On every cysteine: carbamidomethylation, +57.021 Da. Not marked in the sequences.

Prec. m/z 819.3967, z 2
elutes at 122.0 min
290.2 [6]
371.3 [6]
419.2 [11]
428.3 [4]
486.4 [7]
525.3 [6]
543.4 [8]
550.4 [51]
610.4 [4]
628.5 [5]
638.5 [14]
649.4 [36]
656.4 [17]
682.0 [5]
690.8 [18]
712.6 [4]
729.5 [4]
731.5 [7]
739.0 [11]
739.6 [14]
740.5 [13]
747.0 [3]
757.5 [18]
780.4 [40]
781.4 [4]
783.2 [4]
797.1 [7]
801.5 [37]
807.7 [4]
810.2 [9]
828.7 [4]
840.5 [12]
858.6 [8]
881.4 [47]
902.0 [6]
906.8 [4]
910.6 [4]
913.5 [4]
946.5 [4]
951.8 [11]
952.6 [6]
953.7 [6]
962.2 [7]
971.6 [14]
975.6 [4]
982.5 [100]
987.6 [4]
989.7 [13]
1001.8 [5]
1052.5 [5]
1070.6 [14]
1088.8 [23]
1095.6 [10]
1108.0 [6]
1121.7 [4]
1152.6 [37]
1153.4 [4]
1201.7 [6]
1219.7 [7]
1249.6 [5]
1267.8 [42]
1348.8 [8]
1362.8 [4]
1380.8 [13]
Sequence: SAVIDGLTTMVMEDR
Probability correct: 99%
Modifications: none
Molecular formula: C67H116N18O25S2
Theoretical neutral mass: 1636.7800 Da
Species: Bacillus subtilis
Peptide ends: one end was not made by the enzyme
Assignments: 290.2 is y(2); 419.2 is y(3); 550.4 is y(4); 649.4 is y(5); 780.4 is y(6); 881.4 is y(7); 982.5 is y(8); 1095.6 is y(9); 1152.6 is y(10); 1267.8 is y(11); 1380.8 is y(12); 690.8 is y(12)++; 371.3 is b(4); 486.4 is b(5); 543.4 is b(6); 656.4 is b(7); 757.5 is b(8); 858.6 is b(9); 989.7 is b(10); 1088.8 is b(11); 1219.7 is b(12); 1348.8 is b(13); 1249.6 is y(11)-H2O; 1362.8 is y(12)-H2O; 525.3 is b(6)-H2O; 638.5 is b(7)-H2O; 739.6 is b(8)-H2O; 840.5 is b(9)-H2O; 971.6 is b(10)-H2O; 1070.6 is b(11)-H2O; 1201.7 is b(12)-H2O; 628.5 is a(7); 729.5 is a(8); 781.4 is y(6) isotope

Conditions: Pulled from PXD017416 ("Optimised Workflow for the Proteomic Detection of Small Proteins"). The biological source of the sample is Bacillus subtilis subsp. subtilis str. 168. The sample: strain: 168 trp+; material: cells; extract: trypsin digest; method: LTQ Orbitrap Elite, CID. Cleavage enzyme: trypsin. Precursors were fragmented using CID. Fragments were measured at unit resolution, so match them within 0.5 m/z.